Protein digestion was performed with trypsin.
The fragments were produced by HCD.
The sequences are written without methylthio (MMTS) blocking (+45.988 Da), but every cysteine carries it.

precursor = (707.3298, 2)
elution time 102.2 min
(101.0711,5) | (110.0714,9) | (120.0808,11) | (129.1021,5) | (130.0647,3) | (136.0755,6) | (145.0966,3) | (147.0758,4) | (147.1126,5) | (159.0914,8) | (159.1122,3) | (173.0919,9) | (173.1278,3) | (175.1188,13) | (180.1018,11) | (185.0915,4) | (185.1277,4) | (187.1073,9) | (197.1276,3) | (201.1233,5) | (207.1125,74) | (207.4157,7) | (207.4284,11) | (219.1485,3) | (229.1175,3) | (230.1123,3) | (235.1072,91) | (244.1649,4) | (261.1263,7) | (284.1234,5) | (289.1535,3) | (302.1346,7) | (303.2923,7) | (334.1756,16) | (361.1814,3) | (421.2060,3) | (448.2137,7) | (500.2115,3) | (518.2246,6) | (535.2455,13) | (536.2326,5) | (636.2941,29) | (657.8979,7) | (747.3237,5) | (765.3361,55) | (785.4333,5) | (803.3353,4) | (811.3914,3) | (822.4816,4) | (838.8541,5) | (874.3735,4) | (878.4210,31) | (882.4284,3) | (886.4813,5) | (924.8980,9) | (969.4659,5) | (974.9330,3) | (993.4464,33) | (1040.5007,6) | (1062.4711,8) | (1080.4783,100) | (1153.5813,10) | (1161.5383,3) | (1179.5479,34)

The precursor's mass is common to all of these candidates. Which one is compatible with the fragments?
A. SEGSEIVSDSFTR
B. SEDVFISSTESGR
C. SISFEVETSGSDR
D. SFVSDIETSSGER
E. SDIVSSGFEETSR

The answer is D.

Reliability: firm
What each peak is: 120.0808 -> immonium F; 159.1122 -> internal-VS-CO; 175.1188 -> y1+; 187.1073 -> internal-VS; 201.1233 -> internal-DI-CO; 207.1125 -> a2+; 229.1175 -> internal-DI; 235.1072 -> b2+; 284.1234 -> internal-VSD-H2O; 302.1346 -> internal-VSD; 334.1756 -> b3+; 361.1814 -> y3+; 421.2060 -> b4+; 448.2137 -> y4+; 518.2246 -> b5-H2O+; 535.2455 -> y5+; 536.2326 -> b5+; 636.2941 -> y6+; 747.3237 -> y7-H2O+; 765.3361 -> y7+; 878.4210 -> y8+; 993.4464 -> y9+; 1062.4711 -> y10-H2O+; 1080.4783 -> y10+; 1161.5383 -> y11-H2O+; 1179.5479 -> y11+